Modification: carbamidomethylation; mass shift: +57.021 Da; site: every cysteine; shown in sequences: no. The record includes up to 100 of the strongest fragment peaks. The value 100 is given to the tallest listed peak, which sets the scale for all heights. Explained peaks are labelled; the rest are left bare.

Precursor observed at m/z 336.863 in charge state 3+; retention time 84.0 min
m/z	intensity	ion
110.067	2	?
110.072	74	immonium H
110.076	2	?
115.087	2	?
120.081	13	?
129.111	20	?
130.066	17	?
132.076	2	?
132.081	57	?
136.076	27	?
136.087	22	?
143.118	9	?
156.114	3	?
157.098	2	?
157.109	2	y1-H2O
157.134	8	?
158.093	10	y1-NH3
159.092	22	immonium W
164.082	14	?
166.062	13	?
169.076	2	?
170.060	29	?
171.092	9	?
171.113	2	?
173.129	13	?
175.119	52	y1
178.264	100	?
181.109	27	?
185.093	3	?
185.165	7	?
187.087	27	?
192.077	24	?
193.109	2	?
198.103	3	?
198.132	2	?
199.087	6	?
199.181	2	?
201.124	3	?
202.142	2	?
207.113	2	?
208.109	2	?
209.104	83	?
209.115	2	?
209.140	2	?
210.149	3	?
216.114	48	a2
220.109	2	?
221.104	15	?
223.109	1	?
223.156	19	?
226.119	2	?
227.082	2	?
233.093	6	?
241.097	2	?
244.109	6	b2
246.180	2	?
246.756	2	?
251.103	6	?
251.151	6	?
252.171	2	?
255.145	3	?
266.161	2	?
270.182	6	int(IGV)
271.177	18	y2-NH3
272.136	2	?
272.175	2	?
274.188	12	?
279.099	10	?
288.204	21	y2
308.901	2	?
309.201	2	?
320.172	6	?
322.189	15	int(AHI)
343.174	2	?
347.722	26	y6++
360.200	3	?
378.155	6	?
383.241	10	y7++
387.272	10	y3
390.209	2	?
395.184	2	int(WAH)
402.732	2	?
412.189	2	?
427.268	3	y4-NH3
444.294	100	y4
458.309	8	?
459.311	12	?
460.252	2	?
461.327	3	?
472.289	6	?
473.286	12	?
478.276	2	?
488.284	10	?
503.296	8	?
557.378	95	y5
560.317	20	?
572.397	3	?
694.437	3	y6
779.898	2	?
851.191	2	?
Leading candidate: GWAHIGVLR (firm, 99%)
Elemental formula: C47H73N15O10
Calculated monoisotopic mass: 1007.5665 Da
Explained intensity: 40%
Bond coverage: 7 of 8
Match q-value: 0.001
From protein: Phosphoesterase protein (RHE_CH02203, Q2K852)
Taxon: Rhizobium etli
Residues the ladder does not order: G1-W2

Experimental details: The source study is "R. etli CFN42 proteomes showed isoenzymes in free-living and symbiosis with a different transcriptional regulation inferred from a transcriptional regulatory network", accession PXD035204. The sample derives from Rhizobium etli CFN 42. Sample details: strain: CFN42; material: free-living cells; setting: free-living culture; time: 6 h growth; medium: minimal medium with ammonium chloride and succinate. The protease here was trypsin. Which instrument and fragmentation? LTQ and HCD.